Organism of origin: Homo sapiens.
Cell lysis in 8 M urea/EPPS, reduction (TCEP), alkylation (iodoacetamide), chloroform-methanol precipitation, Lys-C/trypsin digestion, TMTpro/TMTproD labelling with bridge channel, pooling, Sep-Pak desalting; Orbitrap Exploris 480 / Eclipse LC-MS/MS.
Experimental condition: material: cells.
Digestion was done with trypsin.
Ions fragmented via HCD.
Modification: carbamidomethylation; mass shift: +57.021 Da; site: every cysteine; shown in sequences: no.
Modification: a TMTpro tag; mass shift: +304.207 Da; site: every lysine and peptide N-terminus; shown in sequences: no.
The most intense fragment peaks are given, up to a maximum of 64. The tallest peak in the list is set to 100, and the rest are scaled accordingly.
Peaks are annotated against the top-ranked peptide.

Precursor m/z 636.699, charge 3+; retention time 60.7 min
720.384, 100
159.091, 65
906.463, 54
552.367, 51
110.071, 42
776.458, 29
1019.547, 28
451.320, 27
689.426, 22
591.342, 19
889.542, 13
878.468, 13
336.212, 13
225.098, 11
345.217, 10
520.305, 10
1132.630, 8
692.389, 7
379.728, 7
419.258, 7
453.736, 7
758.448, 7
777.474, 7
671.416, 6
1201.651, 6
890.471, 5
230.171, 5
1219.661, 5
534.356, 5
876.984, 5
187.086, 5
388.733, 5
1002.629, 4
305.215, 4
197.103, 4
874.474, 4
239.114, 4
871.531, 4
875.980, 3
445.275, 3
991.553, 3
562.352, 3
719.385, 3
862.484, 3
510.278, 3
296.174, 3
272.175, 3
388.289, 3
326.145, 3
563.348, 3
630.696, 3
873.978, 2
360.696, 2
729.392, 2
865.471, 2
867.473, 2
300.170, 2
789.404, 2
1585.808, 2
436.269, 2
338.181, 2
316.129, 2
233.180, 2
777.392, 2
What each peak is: 451.320 (y1+ +K), 552.367 (y2+ +T), 689.426 (y3+ +H), 345.217 (y3++), 776.458 (y4+ +S), 388.733 (y4++), 889.542 (y5+ +L), 445.275 (y5++), 1002.629 (y6+ +L), 419.258 (b1+ +N), 520.305 (b2+ +T), 591.342 (b3+ +A), 720.384 (b4+ +E), 906.463 (b5+ +W), 1019.547 (b6+ +L), 1132.630 (b7+ +L), 1219.661 (b8+ +S), 729.392 (b10++ +HT), 534.356 (y2-H2O+), 671.416 (y3-H2O+), 336.212 (y3-H2O++), 758.448 (y4-H2O+), 379.728 (y4-H2O++), 871.531 (y5-H2O+), 436.269 (y5-H2O++), 1201.651 (b8-H2O+), 563.348 (a3+), 692.389 (a4+), 878.468 (a5+), 991.553 (a6+), 630.696 (precursor-H2O+++), 197.103 (int(SH-CO)), 225.098 (int(SH)), 239.114 (int(HT)), 272.175 (int(WL-CO)), 300.170 (int(WL)), 316.129 (int(EW)), 326.145 (int(SHT)), 338.181 (int(LSH)), 110.071 (immonium H), 159.091 (immonium W), 305.215 (cleaved tag)
Candidate: NTAEWLLSHTK
Assignment confidence: confident, 99%
Next best: none close
PTMs: only the fixed ones
Formula: C74[13C]14H140N18[15N]4O24
Explained intensity: 89%
Protein: Purine nucleoside phosphorylase (PNP, P00491)
Location: 12-22
Taxon: Homo sapiens
Neutral mass: 1907.075 Da
Order taken from the database: none